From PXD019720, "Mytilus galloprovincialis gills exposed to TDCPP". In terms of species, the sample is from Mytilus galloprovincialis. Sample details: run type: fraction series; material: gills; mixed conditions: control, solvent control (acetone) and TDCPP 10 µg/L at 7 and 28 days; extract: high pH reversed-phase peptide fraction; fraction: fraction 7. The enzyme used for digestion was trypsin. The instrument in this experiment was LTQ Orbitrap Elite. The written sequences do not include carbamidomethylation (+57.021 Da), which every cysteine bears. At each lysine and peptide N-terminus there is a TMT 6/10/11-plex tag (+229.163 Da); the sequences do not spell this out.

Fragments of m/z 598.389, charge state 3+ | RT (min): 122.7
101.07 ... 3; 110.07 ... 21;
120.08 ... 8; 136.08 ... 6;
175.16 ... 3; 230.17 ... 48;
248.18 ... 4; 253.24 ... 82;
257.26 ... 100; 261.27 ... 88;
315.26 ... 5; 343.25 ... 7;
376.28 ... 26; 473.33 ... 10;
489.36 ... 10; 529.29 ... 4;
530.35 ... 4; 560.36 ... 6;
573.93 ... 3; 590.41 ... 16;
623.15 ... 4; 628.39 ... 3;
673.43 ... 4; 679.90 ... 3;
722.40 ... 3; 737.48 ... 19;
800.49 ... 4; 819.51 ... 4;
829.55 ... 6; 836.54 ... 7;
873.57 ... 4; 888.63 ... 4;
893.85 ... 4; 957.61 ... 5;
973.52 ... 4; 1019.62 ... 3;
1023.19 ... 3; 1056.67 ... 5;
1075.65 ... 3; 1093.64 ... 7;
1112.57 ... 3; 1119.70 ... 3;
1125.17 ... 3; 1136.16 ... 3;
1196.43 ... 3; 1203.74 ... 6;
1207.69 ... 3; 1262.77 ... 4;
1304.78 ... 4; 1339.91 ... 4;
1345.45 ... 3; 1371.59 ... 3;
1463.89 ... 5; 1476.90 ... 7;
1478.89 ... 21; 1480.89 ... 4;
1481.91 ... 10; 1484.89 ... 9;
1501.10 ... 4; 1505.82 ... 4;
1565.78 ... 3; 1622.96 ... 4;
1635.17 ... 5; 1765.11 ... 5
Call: LKEQVFTIK [99%]
Elemental formula: C76[13C]12H148N15[15N]3O20; Explained intensity: 28%; Backbone bonds with an ion: 8 of 8; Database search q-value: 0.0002; Stretches of unproven order: none
Peak labels:
101.07 ... 3 "immonium Q"; 110.07 ... 21 "unassigned";
120.08 ... 8 "immonium F"; 136.08 ... 6 "unassigned";
175.16 ... 3 "unassigned"; 230.17 ... 48 "intact tag";
248.18 ... 4 "unassigned"; 253.24 ... 82 "unassigned";
257.26 ... 100 "unassigned"; 261.27 ... 88 "unassigned";
315.26 ... 5 "a1"; 343.25 ... 7 "b1";
376.28 ... 26 "y1"; 473.33 ... 10 "unassigned";
489.36 ... 10 "y2"; 529.29 ... 4 "unassigned";
530.35 ... 4 "unassigned"; 560.36 ... 6 "unassigned";
573.93 ... 3 "unassigned"; 590.41 ... 16 "y3";
623.15 ... 4 "unassigned"; 628.39 ... 3 "unassigned";
673.43 ... 4 "unassigned"; 679.90 ... 3 "unassigned";
722.40 ... 3 "unassigned"; 737.48 ... 19 "y4";
800.49 ... 4 "unassigned"; 819.51 ... 4 "y5-NH3";
829.55 ... 6 "b3"; 836.54 ... 7 "y5";
873.57 ... 4 "unassigned"; 888.63 ... 4 "unassigned";
893.85 ... 4 "unassigned"; 957.61 ... 5 "b4";
973.52 ... 4 "unassigned"; 1019.62 ... 3 "unassigned";
1023.19 ... 3 "unassigned"; 1056.67 ... 5 "b5";
1075.65 ... 3 "y7-H2O"; 1093.64 ... 7 "y7";
1112.57 ... 3 "unassigned"; 1119.70 ... 3 "unassigned";
1125.17 ... 3 "unassigned"; 1136.16 ... 3 "unassigned";
1196.43 ... 3 "unassigned"; 1203.74 ... 6 "b6";
1207.69 ... 3 "unassigned"; 1262.77 ... 4 "unassigned";
1304.78 ... 4 "b7"; 1339.91 ... 4 "unassigned";
1345.45 ... 3 "unassigned"; 1371.59 ... 3 "unassigned";
1463.89 ... 5 "unassigned"; 1476.90 ... 7 "unassigned";
1478.89 ... 21 "unassigned"; 1480.89 ... 4 "unassigned";
1481.91 ... 10 "unassigned"; 1484.89 ... 9 "unassigned";
1501.10 ... 4 "unassigned"; 1505.82 ... 4 "unassigned";
1565.78 ... 3 "unassigned"; 1622.96 ... 4 "unassigned";
1635.17 ... 5 "unassigned"; 1765.11 ... 5 "unassigned"